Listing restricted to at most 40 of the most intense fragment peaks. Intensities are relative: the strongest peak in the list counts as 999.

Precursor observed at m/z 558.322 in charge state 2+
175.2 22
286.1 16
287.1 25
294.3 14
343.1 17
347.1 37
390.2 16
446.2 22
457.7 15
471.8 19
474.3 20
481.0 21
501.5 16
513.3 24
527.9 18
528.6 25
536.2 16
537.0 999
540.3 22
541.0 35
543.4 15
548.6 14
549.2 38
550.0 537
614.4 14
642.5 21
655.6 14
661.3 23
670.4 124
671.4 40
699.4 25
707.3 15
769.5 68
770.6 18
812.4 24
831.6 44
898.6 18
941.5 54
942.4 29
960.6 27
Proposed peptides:
1. [Carbamyl]-FRVPVGLER - favoured, 80%
Neutral mass: 1114.629 Da
Identified fragments:
175.2 22 y1
286.1 16 none
287.1 25 none
294.3 14 none
343.1 17 none
347.1 37 b2
390.2 16 none
446.2 22 b3
457.7 15 none
471.8 19 none
474.3 20 y4
481.0 21 none
501.5 16 none
513.3 24 none
527.9 18 none
528.6 25 none
536.2 16 none
537.0 999 none
540.3 22 none
541.0 35 none
543.4 15 none
548.6 14 none
549.2 38 parent-H2O(2+)
550.0 537 none
614.4 14 none
642.5 21 b5
655.6 14 none
661.3 23 none
670.4 124 y6
671.4 40 none
699.4 25 b6
707.3 15 none
769.5 68 y7
770.6 18 y7 13C
812.4 24 b7
831.6 44 none
898.6 18 none
941.5 54 b8
942.4 29 b8 13C
960.6 27 none

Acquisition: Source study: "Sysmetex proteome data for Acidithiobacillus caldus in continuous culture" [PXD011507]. Organism(s): Acidithiobacillus caldus. Recorded for this sample: strain: DSM 8584; genome: GCF_000175575.2; setting: axenic continuous culture, 38 °C; medium: Mackintosh basal salt medium with 5 mM potassium tetrathionate, pH 2.0. For digestion, trypsin was used. Instrument used: LTQ Orbitrap Elite. Fragmentation used: CID. MS2 resolution: low (0.5 m/z tolerance).